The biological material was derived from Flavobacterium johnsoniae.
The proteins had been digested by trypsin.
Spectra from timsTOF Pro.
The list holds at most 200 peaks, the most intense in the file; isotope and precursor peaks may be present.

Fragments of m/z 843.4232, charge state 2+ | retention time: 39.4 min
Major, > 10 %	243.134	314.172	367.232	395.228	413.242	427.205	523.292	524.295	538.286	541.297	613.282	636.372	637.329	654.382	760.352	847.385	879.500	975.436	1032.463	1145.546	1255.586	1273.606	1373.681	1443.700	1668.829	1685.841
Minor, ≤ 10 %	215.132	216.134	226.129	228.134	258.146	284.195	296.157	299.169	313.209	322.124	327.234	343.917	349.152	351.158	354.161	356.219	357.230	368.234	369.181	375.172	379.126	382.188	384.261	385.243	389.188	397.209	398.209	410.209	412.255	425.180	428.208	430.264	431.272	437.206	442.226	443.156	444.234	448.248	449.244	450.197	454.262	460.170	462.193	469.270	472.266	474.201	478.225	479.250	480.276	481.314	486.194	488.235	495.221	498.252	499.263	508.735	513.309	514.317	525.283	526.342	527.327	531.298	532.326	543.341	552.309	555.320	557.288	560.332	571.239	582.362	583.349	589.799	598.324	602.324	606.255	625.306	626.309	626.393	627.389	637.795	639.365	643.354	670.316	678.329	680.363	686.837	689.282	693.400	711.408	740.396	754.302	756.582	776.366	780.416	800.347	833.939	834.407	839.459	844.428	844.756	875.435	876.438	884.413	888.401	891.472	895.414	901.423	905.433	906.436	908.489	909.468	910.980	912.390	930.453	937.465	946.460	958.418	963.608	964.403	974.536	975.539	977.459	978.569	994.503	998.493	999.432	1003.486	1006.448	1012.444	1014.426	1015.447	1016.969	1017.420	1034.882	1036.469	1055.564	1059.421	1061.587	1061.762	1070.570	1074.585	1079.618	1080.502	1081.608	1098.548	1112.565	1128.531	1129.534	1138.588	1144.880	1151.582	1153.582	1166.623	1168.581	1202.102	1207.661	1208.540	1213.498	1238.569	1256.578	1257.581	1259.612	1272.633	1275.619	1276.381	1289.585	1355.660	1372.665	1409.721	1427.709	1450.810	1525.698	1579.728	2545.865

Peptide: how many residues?
A total of 15 residues.

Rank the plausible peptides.
ELAVQIGQSFDTYSK (confidence 99%)

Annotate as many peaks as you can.
y2-H2O (216.134); int. VQ (228.134); b2 (243.134); int. LAV (284.195); b3-H2O (296.157); int. AVQ (299.169); b3 (314.172); a4 (385.243); b4-H2O (395.228); y3 (397.209); y3 M+1 (398.209); int. LAVQ (412.255); b4 (413.242); y4 (498.252); b5-H2O (523.292); b5 (541.297); y5 (613.282); b6-H2O (636.372); b6 (654.382); y12-NH3 2+ (678.329); y12 2+ (686.837); b7-H2O (693.400); b7 (711.408); y6 (760.352); precursor-H2O 2+ (834.407); b8 (839.459); y7 (847.385); b9-H2O (908.489); b9-NH3 (909.468); y8-NH3 (958.418); y8 (975.436); y9-NH3 (1015.447); y9 (1032.463); b10-H2O (1055.564); y10-NH3 (1128.531); y10-NH3 M+1 (1129.534); y10 (1145.546); y11-H2O (1255.586); y11 (1273.606); y12-NH3 (1355.660); y12 (1372.665); y13 (1443.700); precursor (1685.841)

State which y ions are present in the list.
y3, y4, y5, y6, y7, y8, y9, y10, y11, y12 and y13.

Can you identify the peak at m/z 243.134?
That peak, m/z 243.134, is b2: the first 2 residues (EL), charge 1+.

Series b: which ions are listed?
b2, b3, b4, b5, b6, b7 and b8.

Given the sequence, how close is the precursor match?
The theoretical m/z is 843.4227, which gives an error of +0.6 ppm.